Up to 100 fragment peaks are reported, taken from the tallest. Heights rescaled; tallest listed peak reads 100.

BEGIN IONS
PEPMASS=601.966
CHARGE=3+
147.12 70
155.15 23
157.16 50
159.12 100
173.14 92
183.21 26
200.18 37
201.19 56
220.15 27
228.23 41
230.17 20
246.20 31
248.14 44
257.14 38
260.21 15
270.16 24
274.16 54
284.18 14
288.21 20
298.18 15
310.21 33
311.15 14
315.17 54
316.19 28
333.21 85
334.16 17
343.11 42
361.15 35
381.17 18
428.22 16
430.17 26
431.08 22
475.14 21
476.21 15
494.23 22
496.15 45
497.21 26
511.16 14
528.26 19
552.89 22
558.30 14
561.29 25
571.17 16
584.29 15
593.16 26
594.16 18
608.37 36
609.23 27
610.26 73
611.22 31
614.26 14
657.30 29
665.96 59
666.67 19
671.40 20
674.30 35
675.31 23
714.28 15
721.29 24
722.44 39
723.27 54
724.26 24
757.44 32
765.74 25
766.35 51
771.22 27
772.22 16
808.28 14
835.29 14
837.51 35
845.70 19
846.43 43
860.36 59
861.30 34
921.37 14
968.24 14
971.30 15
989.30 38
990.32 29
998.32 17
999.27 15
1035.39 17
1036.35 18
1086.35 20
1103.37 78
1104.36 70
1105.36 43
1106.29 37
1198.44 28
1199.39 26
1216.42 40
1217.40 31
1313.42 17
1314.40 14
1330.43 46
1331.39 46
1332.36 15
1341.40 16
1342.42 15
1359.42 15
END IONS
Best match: IC[+57.0215]SLNLNEHINYWK
Confidence in the match: 0.99
PTMs: carbamidomethylation on C2; Theoretical neutral mass: 1802.8774 Da; Intensity explained: 42%; Backbone bonds with an ion: 13 of 13
Fragment ions:
- 159.12: imm W
- 333.21: y2
- 1103.37: y8
- 610.26: y4
- 147.12: y1
- 665.96: y10 2+
- 860.36: y6
- 274.16: b2
- 723.27: y5
- 315.17: y2-H2O
- 766.35: y12 2+
- 1331.39: y10 iso1
- 1330.43: y10
- 496.15: y3
- 343.11: b3-H2O
- 1216.42: y9
- 722.44: y11 2+
- 989.30: y7
- 361.15: b3
- 861.30: y6 iso1
- 246.20: a2
- 1217.40: y9 iso1
- 611.22: y4 iso1
- 990.32: y7 iso1
- 593.16: y4-NH3
- 724.26: y5 iso1
- 845.70: y13 2+
- 571.17: b5-NH3
- 511.16: y12 3+

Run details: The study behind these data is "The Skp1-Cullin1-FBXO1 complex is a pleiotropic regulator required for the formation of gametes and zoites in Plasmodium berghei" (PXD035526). The analysed material came from Plasmodium berghei anka. The sample: strain: ANKA; extract: anti-HA co-immunoprecipitation. MS2 resolution: low (0.5 m/z tolerance).